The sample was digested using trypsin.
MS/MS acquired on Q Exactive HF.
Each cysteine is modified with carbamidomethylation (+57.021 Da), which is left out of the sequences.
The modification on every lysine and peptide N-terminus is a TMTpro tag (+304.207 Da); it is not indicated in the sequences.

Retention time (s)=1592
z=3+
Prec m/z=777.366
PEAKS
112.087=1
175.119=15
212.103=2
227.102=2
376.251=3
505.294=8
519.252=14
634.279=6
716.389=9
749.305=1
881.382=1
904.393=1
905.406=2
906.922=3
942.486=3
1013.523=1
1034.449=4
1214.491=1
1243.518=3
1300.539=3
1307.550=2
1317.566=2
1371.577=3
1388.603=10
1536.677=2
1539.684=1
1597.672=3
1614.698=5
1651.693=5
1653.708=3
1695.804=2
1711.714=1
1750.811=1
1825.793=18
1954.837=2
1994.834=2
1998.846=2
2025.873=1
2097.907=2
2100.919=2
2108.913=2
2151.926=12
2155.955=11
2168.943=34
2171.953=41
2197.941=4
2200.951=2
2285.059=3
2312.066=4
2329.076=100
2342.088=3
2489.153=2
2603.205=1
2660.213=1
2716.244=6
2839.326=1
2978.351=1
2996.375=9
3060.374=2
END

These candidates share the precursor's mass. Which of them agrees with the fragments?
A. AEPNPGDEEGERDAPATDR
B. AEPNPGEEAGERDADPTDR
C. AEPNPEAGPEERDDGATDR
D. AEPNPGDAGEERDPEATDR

Answer: C
Matched b and y ions by option: 8 for A, 8 for B, 17 for C and 8 for D.

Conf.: very strong, 99%
Peak identities:
112.087: imm R-NH3
175.119: y_1
376.251: b_1
505.294: b_2
519.252: y_5
634.279: y_6
716.389: b_4
749.305: y_7
904.393: y_17-H2O++
905.406: y_8
942.486: b_6
1013.523: b_7
1034.449: y_9
1243.518: y_11-NH3
1300.539: y_12-NH3
1317.566: y_12
1371.577: y_13-NH3
1388.603: y_13
1597.672: y_15-NH3
1614.698: y_15
1711.714: y_16-NH3
1825.793: y_17
1954.837: y_18
2155.955: b_18